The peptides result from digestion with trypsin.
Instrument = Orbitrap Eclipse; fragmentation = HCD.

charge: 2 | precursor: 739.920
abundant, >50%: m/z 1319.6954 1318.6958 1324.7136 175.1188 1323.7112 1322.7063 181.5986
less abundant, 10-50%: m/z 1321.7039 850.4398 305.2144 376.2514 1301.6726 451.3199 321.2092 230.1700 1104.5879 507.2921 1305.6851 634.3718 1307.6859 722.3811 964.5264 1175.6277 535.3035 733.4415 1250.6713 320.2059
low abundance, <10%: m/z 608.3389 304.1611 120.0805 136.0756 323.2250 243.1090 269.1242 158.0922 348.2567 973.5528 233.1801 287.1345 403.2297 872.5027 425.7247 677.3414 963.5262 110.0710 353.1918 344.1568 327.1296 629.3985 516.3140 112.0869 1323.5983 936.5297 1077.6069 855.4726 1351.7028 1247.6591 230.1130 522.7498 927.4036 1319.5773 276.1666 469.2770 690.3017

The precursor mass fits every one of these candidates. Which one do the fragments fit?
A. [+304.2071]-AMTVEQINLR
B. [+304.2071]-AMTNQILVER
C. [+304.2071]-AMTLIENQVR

B: [+304.2071]-AMTNQILVER. A count of matched b and y ions gives 6 for A, 11 for B and 5 for C.

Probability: 99%
Interpreted peaks: 175.1188 y1 | 304.1611 y2 | 403.2297 y3 | 516.3140 y4 | 629.3985 y5 | 376.2514 b1 | 507.2921 b2 | 608.3389 b3 | 722.3811 b4 | 850.4398 b5 | 963.5262 b6 | 158.0922 y1-NH3 | 287.1345 y2-NH3 | 348.2567 a1 | 112.0869 imm. R-NH3 | 305.2144 intact tag